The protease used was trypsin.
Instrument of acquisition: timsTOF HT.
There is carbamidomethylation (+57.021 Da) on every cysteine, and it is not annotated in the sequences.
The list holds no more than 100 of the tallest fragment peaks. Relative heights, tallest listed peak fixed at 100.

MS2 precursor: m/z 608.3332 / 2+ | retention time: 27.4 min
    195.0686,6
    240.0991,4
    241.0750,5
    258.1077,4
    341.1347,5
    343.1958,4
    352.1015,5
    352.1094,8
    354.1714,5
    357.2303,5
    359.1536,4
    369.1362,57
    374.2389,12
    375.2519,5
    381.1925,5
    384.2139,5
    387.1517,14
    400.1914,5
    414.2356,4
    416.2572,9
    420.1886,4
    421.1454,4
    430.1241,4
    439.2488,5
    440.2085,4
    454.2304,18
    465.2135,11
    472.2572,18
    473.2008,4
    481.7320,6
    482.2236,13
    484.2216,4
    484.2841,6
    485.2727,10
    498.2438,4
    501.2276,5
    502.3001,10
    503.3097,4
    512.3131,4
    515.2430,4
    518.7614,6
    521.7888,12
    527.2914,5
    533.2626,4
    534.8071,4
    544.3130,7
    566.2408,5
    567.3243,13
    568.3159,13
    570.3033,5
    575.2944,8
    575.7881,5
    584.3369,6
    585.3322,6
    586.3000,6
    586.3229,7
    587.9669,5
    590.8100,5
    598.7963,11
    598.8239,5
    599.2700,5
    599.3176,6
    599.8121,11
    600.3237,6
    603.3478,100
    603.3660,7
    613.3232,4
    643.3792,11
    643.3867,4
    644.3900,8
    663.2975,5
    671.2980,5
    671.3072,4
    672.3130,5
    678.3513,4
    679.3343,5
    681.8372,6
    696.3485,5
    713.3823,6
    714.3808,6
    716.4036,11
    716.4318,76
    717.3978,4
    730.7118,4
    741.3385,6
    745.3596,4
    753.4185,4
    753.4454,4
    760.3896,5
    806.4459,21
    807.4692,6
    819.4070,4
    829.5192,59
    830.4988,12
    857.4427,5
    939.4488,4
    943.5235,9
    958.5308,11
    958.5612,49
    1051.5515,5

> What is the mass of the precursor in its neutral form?
Taking the proton mass 1.00728 off the m/z and then multiplying by 2 gives 1214.652 Da.

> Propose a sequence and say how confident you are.
EQEIITQQVK, 0.99

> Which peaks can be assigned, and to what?
603.3478 = y5 | 716.4318 = y6 | 829.5192 = y7 | 369.1362 = b3-H2O | 958.5612 = y8 | 387.1517 = b3 | 482.2236 = b4-H2O | 374.2389 = y3 | 599.8121 = p-NH3(2+) | 485.2727 = y4-NH3 | 502.3001 = y4 | 586.3229 = y5-NH3 | 585.3322 = y5-H2O | 696.3485 = b6-H2O | 1051.5515 = b9-H2O | 343.1958 = internal ITQ | 258.1077 = b2 | 240.0991 = b2-H2O | 359.1536 = a3 | 613.3232 = b5 | 534.8071 = y9-H2O(2+)

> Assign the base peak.
Assignment for m/z 603.3478: y5, i.e. the last 5 residues (TQQVK), charge 1+.